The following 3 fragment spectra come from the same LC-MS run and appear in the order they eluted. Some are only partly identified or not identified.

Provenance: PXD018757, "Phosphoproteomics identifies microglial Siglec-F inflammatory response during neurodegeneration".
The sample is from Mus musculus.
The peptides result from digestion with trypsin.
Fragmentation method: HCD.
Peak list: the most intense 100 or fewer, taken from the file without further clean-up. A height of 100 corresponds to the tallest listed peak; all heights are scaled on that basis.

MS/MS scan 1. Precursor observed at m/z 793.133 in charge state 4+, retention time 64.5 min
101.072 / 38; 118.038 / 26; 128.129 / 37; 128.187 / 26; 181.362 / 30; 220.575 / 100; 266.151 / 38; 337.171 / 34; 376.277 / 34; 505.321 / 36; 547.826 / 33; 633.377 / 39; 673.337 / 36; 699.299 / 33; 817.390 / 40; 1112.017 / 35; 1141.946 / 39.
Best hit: (+229.16)-DAEAGGSQSQTPGSTASSEPVS(+79.97)PVQEK(+229.16)
Confidence: uncertain, 45%
Peak annotations: Q immonium 101.072, tag reporter 128.129, y1 376.277, y2 505.321, y8-H3PO4 2+ 547.826, y3 633.377, b5 673.337, b7 817.390

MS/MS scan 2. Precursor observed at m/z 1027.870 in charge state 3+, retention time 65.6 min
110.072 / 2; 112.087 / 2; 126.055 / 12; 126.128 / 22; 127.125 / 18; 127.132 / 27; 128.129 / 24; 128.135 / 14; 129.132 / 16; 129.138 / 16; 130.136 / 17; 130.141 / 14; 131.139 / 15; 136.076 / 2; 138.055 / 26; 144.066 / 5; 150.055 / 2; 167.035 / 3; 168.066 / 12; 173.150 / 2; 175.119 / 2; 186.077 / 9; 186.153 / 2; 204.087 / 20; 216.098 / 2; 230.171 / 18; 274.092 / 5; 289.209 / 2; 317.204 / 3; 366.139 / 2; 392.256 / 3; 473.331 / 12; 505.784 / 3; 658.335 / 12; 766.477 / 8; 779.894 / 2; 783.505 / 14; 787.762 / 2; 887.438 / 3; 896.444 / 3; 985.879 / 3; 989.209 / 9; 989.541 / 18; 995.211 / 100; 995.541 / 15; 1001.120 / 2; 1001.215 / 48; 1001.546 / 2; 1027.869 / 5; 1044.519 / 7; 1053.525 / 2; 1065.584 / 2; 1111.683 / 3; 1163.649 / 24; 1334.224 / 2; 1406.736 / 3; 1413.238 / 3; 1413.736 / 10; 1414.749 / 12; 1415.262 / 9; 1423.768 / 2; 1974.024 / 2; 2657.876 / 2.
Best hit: (+229.16)-SQSGS(+79.97)PVRYQQETNVSQLPGRPK(+229.16)
Confidence: favoured, 80%
Runners-up: (+229.16)-SQS(+79.97)GSPVRYQQETNVSQLPGRPK(+229.16), outside chance, 5%
Peak annotations for the leading candidate: R-NH3 immonium 112.087, tag reporter 126.128, tag reporter 127.125, tag reporter 127.132, tag reporter 128.129, tag reporter 128.135, tag reporter 129.132, tag reporter 129.138, tag reporter 130.136, tag reporter 130.141, tag reporter 131.139, Y immonium 136.076, internal QS 216.098, whole tag 230.171, a1 289.209, b1 317.204, y5 2+ 392.256, y2 473.331, b8-H3PO4 2+ 505.784, b5-H3PO4 658.335, y5-NH3 766.477, b12-H3PO4 2+ 779.894, y5 783.505, b14-H3PO4 2+ 887.438, p-H3PO4 3+ 995.211, p-H3PO4 3+ 13C 995.541, p 3+ 1027.869, b17-H3PO4 2+ 1044.519, y16 2+ 1065.584, y8 1111.683, y18 2+ 1163.649, y22-H3PO4 2+ 1334.224

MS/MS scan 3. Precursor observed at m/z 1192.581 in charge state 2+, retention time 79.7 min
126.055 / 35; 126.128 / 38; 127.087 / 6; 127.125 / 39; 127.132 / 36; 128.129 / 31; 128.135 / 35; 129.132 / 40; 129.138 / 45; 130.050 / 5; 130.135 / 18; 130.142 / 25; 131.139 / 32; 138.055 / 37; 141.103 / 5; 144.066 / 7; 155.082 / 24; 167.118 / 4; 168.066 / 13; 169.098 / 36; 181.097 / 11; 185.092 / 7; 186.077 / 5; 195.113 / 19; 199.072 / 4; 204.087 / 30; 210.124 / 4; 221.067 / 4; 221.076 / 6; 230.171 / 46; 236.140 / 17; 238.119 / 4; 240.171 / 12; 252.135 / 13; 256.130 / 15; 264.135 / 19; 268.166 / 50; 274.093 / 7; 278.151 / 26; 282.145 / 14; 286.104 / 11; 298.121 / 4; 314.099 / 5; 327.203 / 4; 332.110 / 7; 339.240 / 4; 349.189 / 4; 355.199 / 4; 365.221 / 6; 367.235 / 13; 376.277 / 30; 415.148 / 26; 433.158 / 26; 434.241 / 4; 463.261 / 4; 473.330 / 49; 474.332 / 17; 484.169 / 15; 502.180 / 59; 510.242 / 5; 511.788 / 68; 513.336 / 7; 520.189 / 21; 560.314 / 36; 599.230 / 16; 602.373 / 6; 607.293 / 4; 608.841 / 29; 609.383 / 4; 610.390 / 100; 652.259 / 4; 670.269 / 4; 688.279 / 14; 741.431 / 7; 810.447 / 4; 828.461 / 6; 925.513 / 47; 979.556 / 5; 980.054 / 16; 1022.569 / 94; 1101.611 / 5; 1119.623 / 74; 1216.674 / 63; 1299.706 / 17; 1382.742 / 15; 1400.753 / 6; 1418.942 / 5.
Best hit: (+42.01)-SSDTSPAVVTT(+79.97)PPPPSMPHK(+229.16)
Confidence: probable, 95%
Peak annotations: tag reporter 126.128, tag reporter 127.125, tag reporter 127.132, tag reporter 128.129, tag reporter 128.135, tag reporter 129.132, tag reporter 129.138, tag reporter 130.135, tag reporter 130.142, tag reporter 131.139, internal PA-CO 141.103, internal PP-CO 167.118, internal PA 169.098, internal SP 185.092, internal PP 195.113, b2-H2O 199.072, whole tag 230.171, internal SPA-H2O 238.119, internal SPA 256.130, internal PPS-H2O 264.135, internal PAV 268.166, internal PPS 282.145, b3-H2O 314.099, b3 332.110, internal SPAV 355.199, internal PAVV 367.235, y1 376.277, b4-H2O 415.148, b4 433.158, b5-H2O 502.180, internal PPPSM 510.242, y2 513.336, b5 520.189, b6-H2O 599.230, internal PPPPSM 607.293, y3 610.390, b7-H2O 670.269, b7 688.279, y4 741.431, y5-H2O 810.447, y5 828.461, y6 925.513, y7 1022.569, y8-H2O 1101.611, y8 1119.623, y9 1216.674, y10-H3PO4 1299.706, y11-H3PO4 1400.753